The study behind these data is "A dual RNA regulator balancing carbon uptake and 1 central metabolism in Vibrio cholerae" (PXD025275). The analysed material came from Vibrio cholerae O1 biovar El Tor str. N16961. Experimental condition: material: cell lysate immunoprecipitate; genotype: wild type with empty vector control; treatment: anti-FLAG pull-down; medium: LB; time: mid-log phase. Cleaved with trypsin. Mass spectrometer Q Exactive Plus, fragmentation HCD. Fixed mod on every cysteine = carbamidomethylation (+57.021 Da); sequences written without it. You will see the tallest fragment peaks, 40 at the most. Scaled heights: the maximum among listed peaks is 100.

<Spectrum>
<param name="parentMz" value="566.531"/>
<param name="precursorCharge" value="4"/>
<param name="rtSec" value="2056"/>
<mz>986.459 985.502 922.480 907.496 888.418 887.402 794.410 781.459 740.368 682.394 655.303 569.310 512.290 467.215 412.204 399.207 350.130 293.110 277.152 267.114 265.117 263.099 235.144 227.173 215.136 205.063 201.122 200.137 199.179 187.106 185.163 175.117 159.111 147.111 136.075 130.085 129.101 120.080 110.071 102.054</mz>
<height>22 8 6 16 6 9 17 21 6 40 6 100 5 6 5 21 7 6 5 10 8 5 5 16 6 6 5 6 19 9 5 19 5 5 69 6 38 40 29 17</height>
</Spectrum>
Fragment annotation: {"imm. E": 102.054, "imm. H": 110.071, "imm. F": 120.080, "imm. Y": 136.075, "y1": 175.117, "int(GM(ox))": 205.063, "int(YE-CO)": 265.117, "a2": 267.114, "int(YE)": 293.110, "int(YEG)": 350.130, "y3": 399.207, "y4": 512.290, "y5": 569.310, "y6": 682.394, "y7": 781.459, "b8": 887.402, "b9": 986.459}
Ranked matches:
#1 M(ox)FIGHGVEVYEGM(ox)VIGIHSR 90%
Modified residues: oxidation on M1 and oxidation on M13 | Bonds covered: 8 of 19 | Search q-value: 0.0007 | Source protein: Large ribosomal subunit assembly factor BipA (bipA, Q9KNJ4) | Species: Vibrio cholerae | Stretches of unproven order: M1-E8, Y10-M13, H18-S19